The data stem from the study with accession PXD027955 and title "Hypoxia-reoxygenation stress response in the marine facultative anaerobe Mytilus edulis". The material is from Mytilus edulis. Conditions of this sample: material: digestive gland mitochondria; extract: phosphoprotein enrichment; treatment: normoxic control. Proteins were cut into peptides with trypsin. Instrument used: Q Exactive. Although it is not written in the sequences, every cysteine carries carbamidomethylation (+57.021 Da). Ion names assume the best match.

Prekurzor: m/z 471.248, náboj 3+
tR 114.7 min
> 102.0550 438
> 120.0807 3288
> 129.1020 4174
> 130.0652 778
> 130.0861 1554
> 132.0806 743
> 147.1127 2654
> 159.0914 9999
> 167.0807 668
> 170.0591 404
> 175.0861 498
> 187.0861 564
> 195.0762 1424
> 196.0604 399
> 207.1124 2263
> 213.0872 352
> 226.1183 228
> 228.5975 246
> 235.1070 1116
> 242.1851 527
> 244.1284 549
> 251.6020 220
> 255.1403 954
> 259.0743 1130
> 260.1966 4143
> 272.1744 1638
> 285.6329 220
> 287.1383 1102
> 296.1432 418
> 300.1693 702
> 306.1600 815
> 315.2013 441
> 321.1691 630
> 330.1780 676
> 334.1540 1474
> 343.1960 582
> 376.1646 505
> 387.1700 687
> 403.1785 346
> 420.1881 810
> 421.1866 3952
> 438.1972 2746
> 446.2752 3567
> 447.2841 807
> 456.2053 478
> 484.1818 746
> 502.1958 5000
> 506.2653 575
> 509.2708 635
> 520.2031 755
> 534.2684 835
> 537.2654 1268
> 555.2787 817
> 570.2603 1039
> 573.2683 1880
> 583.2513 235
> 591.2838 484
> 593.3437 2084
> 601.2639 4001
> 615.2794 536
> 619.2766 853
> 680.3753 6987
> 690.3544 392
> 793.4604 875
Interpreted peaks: 147.1127 -> y1+ +K | 260.1966 -> y2+ +L | 446.2752 -> y3+ +W | 593.3437 -> y4+ +F | 680.3753 -> y5+ +S | 793.4604 -> y6+ +L | 520.2031 -> b4+ | 619.2766 -> b5+ +V | 129.1020 -> y1-H2O+ | 130.0861 -> y1-NH3+ | 242.1851 -> y2-H2O+ | 213.0872 -> b2-CH4SO+ | 259.0743 -> b2-H2O+ | 387.1700 -> b3-H2O+ | 456.2053 -> b4-CH4SO+ | 502.1958 -> b4-H2O+ | 251.6020 -> b4-H2O++ | 555.2787 -> b5-CH4SO+ | 601.2639 -> b5-H2O+ | 102.0550 -> a1+ | 591.2838 -> a5+ | 207.1124 -> SF-CO internal | 235.1070 -> SF internal | 244.1284 -> KD internal | 272.1744 -> WL-CO internal | 300.1693 -> WL internal | 306.1600 -> FW-CO internal | 334.1540 -> FW internal | 343.1960 -> KDV internal | 403.1785 -> SFW-H2O internal | 421.1866 -> SFW internal | 534.2684 -> LSFW internal | 120.0807 -> immonium F | 159.0914 -> immonium W
Hits:
1. EM[+15.9949]KDVLSFWLK (near certain, 99%)
Modifications: oxidation on M2
Calculated monoisotopic mass: 1410.7217 Da
Matched intensity: 75%
Bonds covered: 7 of 10
Neutral mass: 1410.722 Da